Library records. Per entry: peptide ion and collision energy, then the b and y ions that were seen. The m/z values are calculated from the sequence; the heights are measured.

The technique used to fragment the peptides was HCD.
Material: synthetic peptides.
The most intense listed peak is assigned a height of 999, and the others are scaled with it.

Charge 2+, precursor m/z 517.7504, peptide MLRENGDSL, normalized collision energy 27
132.102 425 y1
219.134 552 y2
245.132 79 b2
408.687 157 b7^2
452.203 255 b8^2
530.276 50 b4
644.318 111 b5
701.340 108 b6
790.369 186 y7
816.367 999 b7
903.399 783 b8

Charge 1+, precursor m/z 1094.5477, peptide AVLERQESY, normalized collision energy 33
171.113 176 b2
284.197 398 b3
413.239 256 b4
569.341 999 b5
682.315 950 y5
697.399 229 b6
826.442 955 b7
913.474 212 b8

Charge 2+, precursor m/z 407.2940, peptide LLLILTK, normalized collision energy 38
147.113 439 y1
227.175 999 b2
248.160 637 y2
340.259 320 b3
361.245 436 y3
474.329 261 y4
587.413 275 y5

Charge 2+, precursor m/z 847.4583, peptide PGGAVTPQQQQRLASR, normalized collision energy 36
155.081 76 b2
175.119 319 y1
212.103 389 b3
262.151 54 y2
283.140 999 b4
333.188 69 y3
382.208 324 b5
446.272 160 y4
483.256 175 b6
606.334 322 y10^2
656.858 118 y11^2
716.886 47 b14^2
798.932 133 y15^2
1211.660 203 y10
1519.798 46 b15

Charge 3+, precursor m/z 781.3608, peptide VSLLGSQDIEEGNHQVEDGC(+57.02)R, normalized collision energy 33
175.119 340 y1
187.108 409 b2
300.192 272 b3
392.171 867 y3
500.717 120 y8^2
507.198 223 y4
586.249 104 y10^2
636.241 331 y5
650.770 160 y11^2
715.292 219 y12^2
735.309 304 y6
771.834 284 y13^2
829.347 254 y14^2
863.368 235 y7
893.376 112 y15^2
936.892 276 y16^2
965.403 999 y17^2
1000.427 230 y8
1021.945 375 y18^2
1114.469 94 y9
1171.491 272 y10
1300.533 214 y11
1429.576 255 y12

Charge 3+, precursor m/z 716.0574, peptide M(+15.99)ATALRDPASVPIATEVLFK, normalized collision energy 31
147.113 59 y1
219.080 237 b2
294.181 118 y2
320.127 54 b3
388.192 54 b7^2
391.165 20 b4
407.265 75 y3
436.718 58 b8^2
472.237 166 b9^2
504.249 13 b5
506.334 90 y4
509.303 999 y9^2
515.753 193 b10^2
558.837 24 y10^2
565.287 29 b11^2
613.814 21 b12^2
635.376 39 y5
660.350 25 b6
736.424 145 y6
775.377 80 b7
807.461 516 y7
821.962 9 y15^2
878.504 24 y16^2
914.022 42 y17^2
920.545 159 y8
943.467 72 b9
964.546 85 y18^2
1000.065 17 y19^2
1017.598 839 y9
1030.499 202 b10
1116.666 17 y10
1129.567 376 b11
1203.698 34 y11

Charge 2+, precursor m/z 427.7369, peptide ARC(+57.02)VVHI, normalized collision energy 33
132.102 68 y1
228.146 63 b2
244.126 9 b4^2
269.161 325 y2
314.168 15 y5^2
362.190 61 b6^2
368.229 17 y3
388.176 157 b3
467.298 11 y4
487.245 474 b4
586.313 999 b5
627.328 20 y5
723.372 118 b6

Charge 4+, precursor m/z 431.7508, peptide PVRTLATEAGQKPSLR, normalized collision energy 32
175.119 77 y1
177.118 12 b3^2
197.128 15 b2
227.642 40 b4^2
236.648 122 y4^2
284.184 69 b5^2
286.171 11 y8^3
288.203 22 y2
300.695 46 y5^2
319.703 70 b6^2
353.230 26 b3
370.227 36 b7^2
375.235 97 y3
393.235 107 y7^2
428.754 250 y8^2
434.748 93 b8^2
454.277 82 b4
470.267 34 b9^2
472.288 999 y4
493.275 105 y9^2
498.777 15 b10^2
509.958 29 y14^3
542.981 141 y15^3
543.799 125 y10^2
567.361 121 b5
579.317 49 y11^2
600.383 132 y5
638.398 164 b6
728.441 22 y6
739.446 57 b7
785.463 62 y7
856.500 46 y8
868.489 74 b8
939.526 15 b9
985.543 14 y9
996.547 41 b10

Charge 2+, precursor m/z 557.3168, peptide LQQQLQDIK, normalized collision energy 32
147.113 341 y1
242.150 999 b2
260.197 658 y2
308.687 4 y5^2
370.208 227 b3
372.716 13 y6^2
375.224 310 y3
436.745 23 y7^2
498.267 111 b4
500.775 55 y8^2
503.282 344 y4
611.351 45 b5
616.366 433 y5
739.410 7 b6
744.425 291 y6
872.484 788 y7
1000.542 57 y8

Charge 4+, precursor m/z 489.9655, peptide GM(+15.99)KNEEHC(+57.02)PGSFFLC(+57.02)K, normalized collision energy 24
147.113 82 y1
205.064 27 b2
210.617 34 y3^2
284.152 279 y4^2
307.143 281 y2
334.797 16 b8^3
357.686 139 y5^2
386.155 41 b10^3
415.166 112 b11^3
420.228 809 y3
501.692 170 b8^2
567.296 999 y4
576.245 11 b5
578.729 257 b10^2
622.245 804 b11^2
695.779 480 b12^2
714.364 148 y5
769.314 62 b13^2
801.396 49 y6
842.346 19 b7
1002.377 23 b8

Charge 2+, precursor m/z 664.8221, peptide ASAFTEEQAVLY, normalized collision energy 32
159.076 75 b2
182.081 999 y1
230.114 62 b3
295.165 768 y2
377.182 77 b4
607.272 77 b6
736.315 75 b7
864.373 331 b8
935.411 531 b9
1034.479 114 b10

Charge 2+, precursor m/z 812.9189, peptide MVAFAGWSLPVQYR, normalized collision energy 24
175.119 47 y1
231.116 216 b2
302.153 393 b3
338.182 85 y2
449.222 148 b4
466.241 87 y3
520.259 159 b5
524.782 13 y8^2
553.293 16 y9^2
565.309 14 y4
577.280 90 b6
588.812 15 y10^2
662.362 956 y5
697.864 38 y12^2
763.360 152 b7
775.446 307 y6
850.392 56 b8
862.478 832 y7
963.476 67 b9
1048.557 335 y8
1105.579 999 y9
1176.616 559 y10
1323.684 164 y11
1394.722 167 y12
1493.790 11 y13

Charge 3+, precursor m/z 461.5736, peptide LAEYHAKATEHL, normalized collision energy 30
132.102 17 y1
185.128 179 b2
269.161 176 y2
314.171 13 b3
349.695 6 y6^2
385.214 11 y7^2
398.203 27 y3
453.743 245 y8^2
499.251 38 y4
535.275 256 y9^2
599.796 460 y10^2
614.293 7 b5
626.309 97 b11^2
635.315 999 y11^2
698.383 85 y6
769.420 145 y7
906.479 48 y8
1069.542 13 y9